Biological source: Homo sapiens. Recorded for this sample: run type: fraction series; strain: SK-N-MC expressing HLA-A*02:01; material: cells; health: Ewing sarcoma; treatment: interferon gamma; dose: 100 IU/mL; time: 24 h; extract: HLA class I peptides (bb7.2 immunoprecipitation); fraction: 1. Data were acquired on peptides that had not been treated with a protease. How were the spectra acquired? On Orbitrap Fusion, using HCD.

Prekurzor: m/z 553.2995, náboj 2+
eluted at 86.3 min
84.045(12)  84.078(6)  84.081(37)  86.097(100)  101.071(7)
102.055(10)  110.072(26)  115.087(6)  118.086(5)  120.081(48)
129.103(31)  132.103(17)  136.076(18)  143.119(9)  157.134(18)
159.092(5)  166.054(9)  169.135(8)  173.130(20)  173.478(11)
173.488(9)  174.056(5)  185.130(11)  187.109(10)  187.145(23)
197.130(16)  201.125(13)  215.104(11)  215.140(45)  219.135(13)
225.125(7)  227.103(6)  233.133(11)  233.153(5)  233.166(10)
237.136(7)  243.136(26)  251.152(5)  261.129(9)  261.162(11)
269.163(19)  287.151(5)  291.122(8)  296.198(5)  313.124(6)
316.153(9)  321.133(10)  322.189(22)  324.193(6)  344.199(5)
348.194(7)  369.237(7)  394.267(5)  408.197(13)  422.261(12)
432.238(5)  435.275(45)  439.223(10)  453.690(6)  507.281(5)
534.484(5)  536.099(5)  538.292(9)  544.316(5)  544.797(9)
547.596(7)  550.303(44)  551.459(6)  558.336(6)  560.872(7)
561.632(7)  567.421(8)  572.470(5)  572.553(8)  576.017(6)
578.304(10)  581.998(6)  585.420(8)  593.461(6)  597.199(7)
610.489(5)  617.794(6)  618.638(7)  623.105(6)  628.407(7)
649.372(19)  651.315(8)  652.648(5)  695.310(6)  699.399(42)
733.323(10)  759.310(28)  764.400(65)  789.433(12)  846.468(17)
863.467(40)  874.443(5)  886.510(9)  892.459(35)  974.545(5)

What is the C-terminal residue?
Leucine or isoleucine, written L/I.

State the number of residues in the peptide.
The peptide has 9 residues.

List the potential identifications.
ELVDVDFRL (0.99)

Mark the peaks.
86.097: Imm-L/I, 764.400: y6, 120.081: Imm-F, 435.275: y3, 215.140: a2, 550.303: y4, 863.467: y7, 243.136: b2, 649.372: y5, 132.103: y1, 84.045: Imm-E-H2O, 439.223: b4-H2O, 102.055: a1, 538.292: b5-H2O, 225.125: b2-H2O, 324.193: b3-H2O, 432.238: y7(2+)

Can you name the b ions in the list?
b2.

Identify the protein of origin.
Centrosomal protein of 72 kDa (CEP72, Q9P209), residues 102 to 110.